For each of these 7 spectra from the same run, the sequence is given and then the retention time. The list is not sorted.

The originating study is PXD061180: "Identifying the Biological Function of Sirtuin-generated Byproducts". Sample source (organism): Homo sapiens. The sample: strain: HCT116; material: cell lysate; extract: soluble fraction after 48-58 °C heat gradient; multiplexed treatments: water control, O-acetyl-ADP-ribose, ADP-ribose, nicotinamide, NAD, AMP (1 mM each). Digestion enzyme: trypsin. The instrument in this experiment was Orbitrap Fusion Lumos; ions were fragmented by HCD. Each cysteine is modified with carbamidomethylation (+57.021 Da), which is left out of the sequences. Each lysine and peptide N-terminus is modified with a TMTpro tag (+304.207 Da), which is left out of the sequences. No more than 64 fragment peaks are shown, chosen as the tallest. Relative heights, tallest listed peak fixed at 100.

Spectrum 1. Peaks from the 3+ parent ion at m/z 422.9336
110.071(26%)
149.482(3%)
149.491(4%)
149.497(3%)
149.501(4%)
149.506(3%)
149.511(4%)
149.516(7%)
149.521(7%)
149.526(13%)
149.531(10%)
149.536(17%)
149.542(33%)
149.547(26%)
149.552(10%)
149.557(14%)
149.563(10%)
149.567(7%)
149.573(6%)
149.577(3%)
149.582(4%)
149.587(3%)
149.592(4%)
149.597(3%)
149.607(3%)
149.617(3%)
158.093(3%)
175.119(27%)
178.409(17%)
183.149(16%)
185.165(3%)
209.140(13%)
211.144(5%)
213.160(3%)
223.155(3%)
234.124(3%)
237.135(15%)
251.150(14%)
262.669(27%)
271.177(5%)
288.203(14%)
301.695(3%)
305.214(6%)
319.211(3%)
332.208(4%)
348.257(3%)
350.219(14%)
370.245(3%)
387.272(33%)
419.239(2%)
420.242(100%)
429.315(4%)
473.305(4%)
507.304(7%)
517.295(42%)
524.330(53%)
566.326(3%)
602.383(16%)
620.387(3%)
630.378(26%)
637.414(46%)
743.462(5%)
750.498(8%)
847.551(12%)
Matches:
* DPILHVLR, near certain
Marked peaks: b(1) (420.24); y(4) (524.33); y(5) (637.41); b(2) (517.30); y(3) (387.27); y(4)^2 (262.67); y(1) (175.12); imm H (110.07); b(3) (630.38); a(3) (602.38); internal PI-CO (183.15); internal HV (237.14); y(2) (288.20); internal LH (251.15); internal LHV (350.22); internal HV-CO (209.14); y(7) (847.55); y(6) (750.50); y(4)-NH3 (507.30); intact tag (305.21); b(4) (743.46); internal PI (211.14); y(2)-NH3 (271.18); y(5)^2 (319.21); y(5)-NH3 (620.39); y(1)-NH3 (158.09); y(3)-NH3 (370.25); internal LH-CO (223.16); internal VL-CO (185.17); internal VL (213.16)
Recorded at 36.8 min

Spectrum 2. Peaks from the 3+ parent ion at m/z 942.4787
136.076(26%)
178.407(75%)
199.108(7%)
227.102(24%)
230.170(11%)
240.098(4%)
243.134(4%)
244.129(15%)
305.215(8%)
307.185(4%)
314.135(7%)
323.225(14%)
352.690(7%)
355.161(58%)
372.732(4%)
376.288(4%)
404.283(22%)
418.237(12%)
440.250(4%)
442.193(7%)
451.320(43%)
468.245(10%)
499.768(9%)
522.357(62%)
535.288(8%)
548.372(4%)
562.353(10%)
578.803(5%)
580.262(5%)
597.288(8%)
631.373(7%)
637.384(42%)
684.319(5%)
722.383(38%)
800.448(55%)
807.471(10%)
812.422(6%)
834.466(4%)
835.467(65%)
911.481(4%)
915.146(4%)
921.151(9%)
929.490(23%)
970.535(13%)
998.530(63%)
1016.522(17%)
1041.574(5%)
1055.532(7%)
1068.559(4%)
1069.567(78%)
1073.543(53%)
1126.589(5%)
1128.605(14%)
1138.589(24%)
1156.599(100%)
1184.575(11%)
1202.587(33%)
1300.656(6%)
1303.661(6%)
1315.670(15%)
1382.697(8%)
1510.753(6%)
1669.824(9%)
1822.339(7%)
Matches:
* VGTCLYASPEQLEGSEYDAK, near certain
Marked peaks: b(8) (1156.60); b(7) (1069.57); b(5) (835.47); b(6) (998.53); y(2) (522.36); internal PEQ (355.16); y(4) (800.45); y(7) (1073.54); y(1) (451.32); y(3) (637.38); b(4) (722.38); y(8) (1202.59); imm Y (136.08); internal PE (227.10); b(8)-H2O (1138.59); y(5) (929.49); b(1) (404.28); y(6) (1016.52); y(9) (1315.67); a(8) (1128.61); a(6) (970.54); y(8)-H2O (1184.58); b(3) (562.35); a(5) (807.47); internal PEQL (468.25); y(12) (1669.82); intact tag (305.22); internal PEQLE (597.29); b(10) (1382.70); internal PE-CO (199.11); y(7)-H2O (1055.53); internal SPE (314.14); internal SPEQ (442.19); b(11) (1510.75); a(7) (1041.57); y(5)-H2O (911.48); internal LE (243.13); a(1) (376.29)
Recorded at 53.5 min

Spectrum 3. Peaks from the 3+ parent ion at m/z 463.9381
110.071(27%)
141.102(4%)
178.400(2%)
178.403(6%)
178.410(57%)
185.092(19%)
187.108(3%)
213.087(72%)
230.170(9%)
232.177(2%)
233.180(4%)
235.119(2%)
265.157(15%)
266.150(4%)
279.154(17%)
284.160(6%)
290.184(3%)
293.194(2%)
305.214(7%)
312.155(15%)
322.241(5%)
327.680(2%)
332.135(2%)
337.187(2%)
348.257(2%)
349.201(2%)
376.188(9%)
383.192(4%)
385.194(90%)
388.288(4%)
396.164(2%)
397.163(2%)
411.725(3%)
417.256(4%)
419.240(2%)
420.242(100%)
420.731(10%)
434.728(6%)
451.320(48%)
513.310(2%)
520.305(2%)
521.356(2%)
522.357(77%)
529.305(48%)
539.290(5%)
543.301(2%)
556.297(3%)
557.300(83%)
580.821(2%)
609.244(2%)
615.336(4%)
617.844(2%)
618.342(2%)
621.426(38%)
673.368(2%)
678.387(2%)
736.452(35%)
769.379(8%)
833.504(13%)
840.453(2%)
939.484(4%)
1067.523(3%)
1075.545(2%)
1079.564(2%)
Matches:
* DHPDVAK, near certain
Marked peaks: b(1) (420.24); b(4)^2 (385.19); b(2) (557.30); y(2) (522.36); internal PD (213.09); y(1) (451.32); a(2) (529.31); y(3) (621.43); y(4) (736.45); imm H (110.07); internal PD-CO (185.09); b(2)^2 (279.15); internal PDV (312.16); y(5) (833.50); b(4)-H2O^2 (376.19); b(4) (769.38); intact tag (305.21); b(5)^2 (434.73); b(2)-H2O (539.29); b(6) (939.48); y(5)^2 (417.26); internal PDVA (383.19); internal HP (235.12); b(3)^2 (327.68)
Recorded at 10.1 min

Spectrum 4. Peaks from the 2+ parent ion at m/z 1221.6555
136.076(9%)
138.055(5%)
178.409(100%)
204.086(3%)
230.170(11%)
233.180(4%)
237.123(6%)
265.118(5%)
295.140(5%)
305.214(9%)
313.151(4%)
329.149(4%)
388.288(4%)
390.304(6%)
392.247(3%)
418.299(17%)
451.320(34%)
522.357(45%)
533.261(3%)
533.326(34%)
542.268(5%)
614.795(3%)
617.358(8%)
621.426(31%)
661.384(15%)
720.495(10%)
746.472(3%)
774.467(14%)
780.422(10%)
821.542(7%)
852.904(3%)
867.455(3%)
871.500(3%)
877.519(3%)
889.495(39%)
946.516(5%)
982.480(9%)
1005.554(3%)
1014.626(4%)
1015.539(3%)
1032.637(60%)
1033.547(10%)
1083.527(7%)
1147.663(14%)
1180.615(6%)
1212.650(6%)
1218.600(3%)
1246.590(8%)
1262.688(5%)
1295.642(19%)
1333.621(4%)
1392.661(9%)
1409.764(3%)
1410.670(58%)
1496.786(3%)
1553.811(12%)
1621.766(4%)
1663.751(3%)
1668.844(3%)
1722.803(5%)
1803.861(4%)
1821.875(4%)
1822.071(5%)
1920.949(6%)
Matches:
* LDQLDGSFDDPNTVVAK, near certain
Marked peaks: y(7) (1032.64); b(10) (1410.67); y(2) (522.36); b(5) (889.50); y(1) (451.32); b(2) (533.33); y(3) (621.43); b(9) (1295.64); b(1) (418.30); b(3) (661.38); b(4) (774.47); y(8) (1147.66); y(12) (1553.81); b(7) (1033.55); y(4) (720.50); b(10)-H2O (1392.66); intact tag (305.21); y(5) (821.54); a(1) (390.30); b(15) (1920.95); b(8) (1180.62); precursor-H2O^2 (1212.65); y(9) (1262.69); b(6) (946.52); b(13) (1722.80); internal PNT-H2O (295.14); b(14) (1821.88); internal PNT (313.15); b(12) (1621.77); b(14)-H2O (1803.86); y(7)-H2O (1014.63); y(13) (1668.84); a(4) (746.47); y(10) (1409.76); a(7) (1005.55); y(11) (1496.79); b(7)-H2O (1015.54)
Recorded at 66.2 min

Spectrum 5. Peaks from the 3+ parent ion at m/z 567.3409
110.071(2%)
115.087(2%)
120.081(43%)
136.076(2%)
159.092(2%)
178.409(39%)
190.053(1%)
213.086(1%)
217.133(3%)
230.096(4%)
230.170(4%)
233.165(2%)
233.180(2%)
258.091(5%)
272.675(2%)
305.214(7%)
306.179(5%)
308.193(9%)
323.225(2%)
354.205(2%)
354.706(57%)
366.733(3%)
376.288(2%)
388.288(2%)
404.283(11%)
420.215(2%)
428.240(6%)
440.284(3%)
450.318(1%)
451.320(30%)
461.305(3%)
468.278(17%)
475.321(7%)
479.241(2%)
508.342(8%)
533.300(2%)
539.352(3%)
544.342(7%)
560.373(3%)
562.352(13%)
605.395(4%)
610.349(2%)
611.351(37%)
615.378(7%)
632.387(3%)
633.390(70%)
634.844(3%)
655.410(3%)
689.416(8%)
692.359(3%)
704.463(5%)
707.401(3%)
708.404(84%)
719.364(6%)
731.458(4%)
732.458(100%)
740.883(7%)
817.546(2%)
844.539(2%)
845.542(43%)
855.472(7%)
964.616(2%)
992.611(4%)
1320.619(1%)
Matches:
* VASAVLFPCK, near certain
Marked peaks: b(5) (732.46); y(3) (708.40); b(4) (633.39); y(3)^2 (354.71); imm F (120.08); b(6) (845.54); y(2) (611.35); y(1) (451.32); b(3) (562.35); b(1) (404.28); y(4) (855.47); b(3)-H2O (544.34); b(4)-H2O (615.38); intact tag (305.21); b(2) (475.32); y(4)^2 (428.24); y(2)^2 (306.18); a(5) (704.46); internal PC (258.09); a(4) (605.40); internal PC-CO (230.10); b(7) (992.61); a(1) (376.29); a(6) (817.55); a(7) (964.62)
Recorded at 65.4 min

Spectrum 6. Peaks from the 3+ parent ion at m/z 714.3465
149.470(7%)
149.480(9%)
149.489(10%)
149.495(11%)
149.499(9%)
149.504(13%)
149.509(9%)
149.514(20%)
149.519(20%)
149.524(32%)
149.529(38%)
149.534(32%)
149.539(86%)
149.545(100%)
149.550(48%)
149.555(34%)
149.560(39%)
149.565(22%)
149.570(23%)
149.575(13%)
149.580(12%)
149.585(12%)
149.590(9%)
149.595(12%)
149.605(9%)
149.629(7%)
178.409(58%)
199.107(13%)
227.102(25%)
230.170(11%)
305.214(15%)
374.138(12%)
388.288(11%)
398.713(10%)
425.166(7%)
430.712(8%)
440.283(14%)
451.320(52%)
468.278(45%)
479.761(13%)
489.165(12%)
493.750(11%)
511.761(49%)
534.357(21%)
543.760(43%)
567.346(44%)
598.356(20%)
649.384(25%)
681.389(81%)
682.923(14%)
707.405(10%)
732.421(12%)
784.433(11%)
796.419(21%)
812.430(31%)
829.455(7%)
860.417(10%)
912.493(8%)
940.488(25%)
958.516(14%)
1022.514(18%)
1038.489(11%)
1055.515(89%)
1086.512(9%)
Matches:
* YVNMQDPEM(ox)DM(ox)K, near certain
Marked peaks: b(6) (1055.52); b(3) (681.39); y(1) (451.32); y(6)-CH4SO^2 (511.76); b(1) (468.28); b(2) (567.35); y(6)^2 (543.76); b(4) (812.43); y(3)-CH4SO (649.38); b(5) (940.49); y(4)-CH4SO (796.42); y(2)-CH4SO (534.36); y(2) (598.36); y(6)-CH4SO (1022.51); intact tag (305.21); a(1) (440.28); internal DPEM(ox) (489.17); internal PEM(ox) (374.14); a(4) (784.43); b(6)-NH3 (1038.49); y(4) (860.42); y(4)-CH4SO^2 (398.71); y(6) (1086.51); y(4)^2 (430.71); a(5) (912.49)
Recorded at 23.9 min

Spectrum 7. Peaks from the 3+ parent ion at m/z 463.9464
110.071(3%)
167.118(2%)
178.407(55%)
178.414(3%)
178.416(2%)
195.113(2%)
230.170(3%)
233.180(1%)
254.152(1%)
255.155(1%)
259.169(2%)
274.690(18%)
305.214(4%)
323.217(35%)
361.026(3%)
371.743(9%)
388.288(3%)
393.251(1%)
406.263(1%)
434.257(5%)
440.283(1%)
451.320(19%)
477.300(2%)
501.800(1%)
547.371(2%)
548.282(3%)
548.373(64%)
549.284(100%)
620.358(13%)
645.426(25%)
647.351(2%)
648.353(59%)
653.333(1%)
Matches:
* EDVPPPK, near certain
Marked peaks: b(2) (549.28); y(2) (548.37); b(3) (648.35); y(3)^2 (323.22); y(3) (645.43); y(1) (451.32); y(2)^2 (274.69); a(3) (620.36); y(4)^2 (371.74); b(1) (434.26); intact tag (305.21); internal PP-CO (167.12); internal PP (195.11); a(1) (406.26)
Recorded at 14.7 min